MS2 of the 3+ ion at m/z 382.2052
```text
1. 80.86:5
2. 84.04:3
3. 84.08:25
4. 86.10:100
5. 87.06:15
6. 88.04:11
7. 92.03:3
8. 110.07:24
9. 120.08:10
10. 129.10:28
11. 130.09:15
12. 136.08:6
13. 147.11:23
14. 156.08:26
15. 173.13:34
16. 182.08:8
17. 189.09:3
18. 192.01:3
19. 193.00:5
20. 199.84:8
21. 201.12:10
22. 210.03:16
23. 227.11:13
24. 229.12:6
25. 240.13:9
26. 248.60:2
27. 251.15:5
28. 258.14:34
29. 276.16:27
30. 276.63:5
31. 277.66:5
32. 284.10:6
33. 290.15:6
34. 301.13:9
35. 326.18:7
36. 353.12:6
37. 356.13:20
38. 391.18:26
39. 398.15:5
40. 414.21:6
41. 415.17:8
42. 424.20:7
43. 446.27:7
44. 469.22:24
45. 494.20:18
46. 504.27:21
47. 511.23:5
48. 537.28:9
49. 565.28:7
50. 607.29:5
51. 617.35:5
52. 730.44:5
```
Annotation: 84.04 immonium E-18; 84.08 immonium K-17; 86.10 immonium L/I; 87.06 a1; 88.04 immonium D; 110.07 immonium H; 129.10 y1-18; 130.09 y1-17; 136.08 immonium Y; 147.11 y1; 201.12 internal LD-28; 229.12 internal LD; 251.15 internal HL; 258.14 y2-18; 276.16 y2; 301.13 internal YH; 391.18 y3; 398.15 b3-17; 414.21 internal YHL; 415.17 b3; 504.27 y4; 511.23 b4-17; 617.35 y5; 730.44 y6
What it could be:
#1 NYHLILDEK	0.99
Modifications: none; Calculated monoisotopic mass: 1143.5924 Da; Precursor error: +1.2 ppm; Backbone bonds with an ion: 6 of 8; Protein: Beta-glucuronidase (Gusb, P06760); Position in protein: 564-572; Neutral mass: 1143.594 Da; Peptide ends: one end was not made by the enzyme

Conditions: The sample originates from Rattus norvegicus. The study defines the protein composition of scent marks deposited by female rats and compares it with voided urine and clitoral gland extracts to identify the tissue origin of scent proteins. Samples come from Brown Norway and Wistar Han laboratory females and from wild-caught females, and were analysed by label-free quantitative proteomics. Experimental condition: method: nanoLC-MS/MS, data-dependent acquisition, label-free. Proteins were cut into peptides with trypsin.